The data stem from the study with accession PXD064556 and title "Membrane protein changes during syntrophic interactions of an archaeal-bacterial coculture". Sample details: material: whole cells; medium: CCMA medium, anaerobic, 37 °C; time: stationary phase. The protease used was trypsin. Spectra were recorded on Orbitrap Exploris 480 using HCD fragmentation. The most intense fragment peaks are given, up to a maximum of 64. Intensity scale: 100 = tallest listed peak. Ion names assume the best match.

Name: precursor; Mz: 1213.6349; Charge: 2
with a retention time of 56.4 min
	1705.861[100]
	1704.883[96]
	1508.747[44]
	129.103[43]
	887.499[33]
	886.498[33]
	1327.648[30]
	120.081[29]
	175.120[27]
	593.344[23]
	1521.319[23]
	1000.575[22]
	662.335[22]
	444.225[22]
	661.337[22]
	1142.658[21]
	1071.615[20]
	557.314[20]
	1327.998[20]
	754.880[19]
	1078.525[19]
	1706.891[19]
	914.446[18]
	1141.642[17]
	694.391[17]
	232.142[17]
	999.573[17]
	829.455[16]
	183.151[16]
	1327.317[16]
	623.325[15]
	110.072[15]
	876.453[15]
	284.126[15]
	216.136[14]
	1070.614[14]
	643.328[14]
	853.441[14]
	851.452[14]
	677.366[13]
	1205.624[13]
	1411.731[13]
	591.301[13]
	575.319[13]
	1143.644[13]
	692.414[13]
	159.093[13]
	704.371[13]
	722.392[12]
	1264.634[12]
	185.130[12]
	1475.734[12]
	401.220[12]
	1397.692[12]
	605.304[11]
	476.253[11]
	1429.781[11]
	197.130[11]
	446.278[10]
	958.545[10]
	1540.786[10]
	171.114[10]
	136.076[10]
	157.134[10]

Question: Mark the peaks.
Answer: 175.120 (y1 +R), 232.142 (y2 +G), 591.301 (y5 +MLD), 662.335 (y6 +A), 876.453 (y8 +LT), 1078.525 (y10 +SD), 1264.634 (y12 +SV), 1508.747 (y14 +PF), 754.880 (y14^2+), 1704.883 (y16 +PV), 185.130 (b2 +AL), 623.325 (b6), 722.392 (b7 +V), 401.220 (b4-18), 605.304 (b6-18), 704.371 (b7-18), 157.134 (a2), 120.081 (F immonium)

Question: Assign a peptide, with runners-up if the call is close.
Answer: ALFSFGVPVPFSVSDLTAMLDGR
Reliability: confident

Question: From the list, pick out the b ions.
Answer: b2, b6 and b7.